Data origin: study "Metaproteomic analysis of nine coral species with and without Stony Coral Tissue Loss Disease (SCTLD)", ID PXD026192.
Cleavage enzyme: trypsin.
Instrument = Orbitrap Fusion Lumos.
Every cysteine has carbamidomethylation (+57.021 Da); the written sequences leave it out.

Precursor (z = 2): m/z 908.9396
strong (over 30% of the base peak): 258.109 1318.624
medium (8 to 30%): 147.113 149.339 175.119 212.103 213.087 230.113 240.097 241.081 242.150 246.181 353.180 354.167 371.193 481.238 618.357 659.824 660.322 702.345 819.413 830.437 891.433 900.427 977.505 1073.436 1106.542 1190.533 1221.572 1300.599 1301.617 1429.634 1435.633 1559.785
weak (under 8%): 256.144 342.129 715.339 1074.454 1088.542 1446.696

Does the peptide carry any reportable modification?
Nope.

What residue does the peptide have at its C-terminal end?
It is lysine (K).

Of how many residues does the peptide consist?
Residue count: 15.

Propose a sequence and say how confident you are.
QELQPDEFPDRSEVK
P(correct): 99%
Not ruled out: none close

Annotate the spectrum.
y1	147.113
internal PD	213.087
a2	230.113
b2-H2O	240.097
b2-NH3	241.081
internal LQ	242.150
y2	246.181
b2	258.109
internal PDE	342.129
b3-H2O	353.180
b3-NH3	354.167
b3	371.193
b4-H2O	481.238
y5	618.357
y11^2+	659.824
y11^2+ isotope	660.322
y12-NH3^2+	715.339
y7	830.437
precursor-NH3^2+	900.427
y8	977.505
y9-H2O	1088.542
y9	1106.542
y10	1221.572
y11-NH3	1301.617
y11	1318.624
y12	1446.696
y13	1559.785

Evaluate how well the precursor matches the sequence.
Against the calculated m/z of 908.9392, the error is +0.4 ppm.

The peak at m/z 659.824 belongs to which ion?
m/z 659.824, ion y11^2+, the last 11 residues (PDEFPDRSEVK), charge 2+.

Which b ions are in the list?
b2 and b3.

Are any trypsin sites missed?
1, C-terminal to R11.